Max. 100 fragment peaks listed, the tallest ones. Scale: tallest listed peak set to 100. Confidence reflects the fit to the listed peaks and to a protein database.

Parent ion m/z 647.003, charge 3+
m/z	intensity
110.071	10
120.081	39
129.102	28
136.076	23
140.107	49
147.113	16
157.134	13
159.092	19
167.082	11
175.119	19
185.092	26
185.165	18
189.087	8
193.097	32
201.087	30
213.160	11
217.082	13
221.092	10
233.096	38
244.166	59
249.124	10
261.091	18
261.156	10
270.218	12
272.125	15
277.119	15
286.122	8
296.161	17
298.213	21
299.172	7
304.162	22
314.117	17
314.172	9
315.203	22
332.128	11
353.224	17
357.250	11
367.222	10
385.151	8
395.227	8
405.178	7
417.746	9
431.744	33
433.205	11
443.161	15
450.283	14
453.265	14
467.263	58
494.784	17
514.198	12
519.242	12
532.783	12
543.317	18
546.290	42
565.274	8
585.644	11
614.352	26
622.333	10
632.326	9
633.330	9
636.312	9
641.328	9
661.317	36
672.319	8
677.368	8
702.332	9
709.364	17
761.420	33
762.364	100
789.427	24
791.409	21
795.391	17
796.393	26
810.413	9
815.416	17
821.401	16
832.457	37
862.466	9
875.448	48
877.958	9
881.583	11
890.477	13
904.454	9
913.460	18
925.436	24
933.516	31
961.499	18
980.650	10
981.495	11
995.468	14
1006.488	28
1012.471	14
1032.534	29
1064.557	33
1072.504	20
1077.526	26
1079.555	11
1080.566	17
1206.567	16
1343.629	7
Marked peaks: 110.071 = imm H, 175.119 = y1, 270.218 = a2, 298.213 = b2, 304.162 = y2, 314.117 = int. EAM-H2O, 332.128 = int. EAM, 367.222 = b5 2+, 395.227 = b3-NH3, 431.744 = b6 2+, 433.205 = y3, 467.263 = b7 2+, 532.783 = b8 2+, 546.290 = y4, 565.274 = int. NK[Propionyl]HE, 641.328 = precursor-NH3 3+, 661.317 = y5, 672.319 = y11 2+, 762.364 = y6, 821.401 = y13 2+, 875.448 = y7, 904.454 = y14-H2O 2+, 913.460 = y14 2+, 933.516 = b7, 1006.488 = y8, 1064.557 = b8, 1077.526 = y9, 1206.567 = y10, 1343.629 = y11
Best hit: LK[Propionyl]NK[Propionyl]HEAMITDLEER [probable]
Elemental formula: C83H139N23O28S
Share of listed intensity explained: 36%
Bond coverage: 13 of 14
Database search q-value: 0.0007
Taxon: Homo sapiens
Neutral mass: 1937.987 Da

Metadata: Species in the dataset: Escherichia coli and Homo sapiens. Protein digestion was performed with trypsin. Data were collected with HCD fragmentation on Orbitrap Eclipse.